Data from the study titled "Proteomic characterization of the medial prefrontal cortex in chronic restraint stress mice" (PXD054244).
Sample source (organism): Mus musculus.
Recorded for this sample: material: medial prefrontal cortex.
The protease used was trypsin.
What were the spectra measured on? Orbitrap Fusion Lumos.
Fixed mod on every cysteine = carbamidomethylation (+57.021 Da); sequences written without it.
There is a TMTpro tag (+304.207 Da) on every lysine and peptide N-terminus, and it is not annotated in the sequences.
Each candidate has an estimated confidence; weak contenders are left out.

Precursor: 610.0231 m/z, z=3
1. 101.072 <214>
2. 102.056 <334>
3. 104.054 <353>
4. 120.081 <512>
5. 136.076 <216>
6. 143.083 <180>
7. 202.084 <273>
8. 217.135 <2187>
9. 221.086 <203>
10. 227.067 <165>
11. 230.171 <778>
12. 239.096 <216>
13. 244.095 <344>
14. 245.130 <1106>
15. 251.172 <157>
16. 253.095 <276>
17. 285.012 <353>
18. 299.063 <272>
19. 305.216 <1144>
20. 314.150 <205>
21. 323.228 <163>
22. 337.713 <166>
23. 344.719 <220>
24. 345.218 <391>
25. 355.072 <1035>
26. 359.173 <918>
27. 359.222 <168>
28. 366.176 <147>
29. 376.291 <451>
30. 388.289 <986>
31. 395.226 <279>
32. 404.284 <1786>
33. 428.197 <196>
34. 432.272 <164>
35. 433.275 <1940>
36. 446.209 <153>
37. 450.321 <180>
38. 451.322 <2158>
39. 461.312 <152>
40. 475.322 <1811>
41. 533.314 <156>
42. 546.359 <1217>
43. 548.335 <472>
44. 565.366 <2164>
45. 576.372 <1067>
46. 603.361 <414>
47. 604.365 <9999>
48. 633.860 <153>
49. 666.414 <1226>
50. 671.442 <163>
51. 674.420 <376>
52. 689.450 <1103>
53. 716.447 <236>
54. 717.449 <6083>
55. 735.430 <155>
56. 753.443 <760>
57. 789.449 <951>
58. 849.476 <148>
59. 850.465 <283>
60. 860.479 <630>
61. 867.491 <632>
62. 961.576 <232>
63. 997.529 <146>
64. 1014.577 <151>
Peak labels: 451.322 = y1 +K; 565.366 = y2 +N; 666.414 = y3 +T; 753.443 = y4 +S; 867.491 = y5 +N; 404.284 = b1 +V; 475.322 = b2 +A; 604.365 = b3 +E; 717.449 = b4 +I; 961.576 = b6 +PF; 548.335 = y2-NH3; 735.430 = y4-H2O; 849.476 = y5-H2O; 850.465 = y5-NH3; 997.529 = y6-NH3; 376.291 = a1; 576.372 = a3; 689.450 = a4; 202.084 = int NS; 217.135 = int PF-CO; 245.130 = int PF; 359.173 = int PFN; 102.056 = immonium E; 120.081 = immonium F; 305.216 = cleaved tag
Plausible peptides: {"VAEIPFNSTNK": "99%"}
Molecular formula: C70[13C]14H136N16[15N]4O24; Precursor error: +4.8 ppm; Explained intensity: 72%; Bond coverage: 9 of 10; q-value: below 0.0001; Neutral mass: 1827.047 Da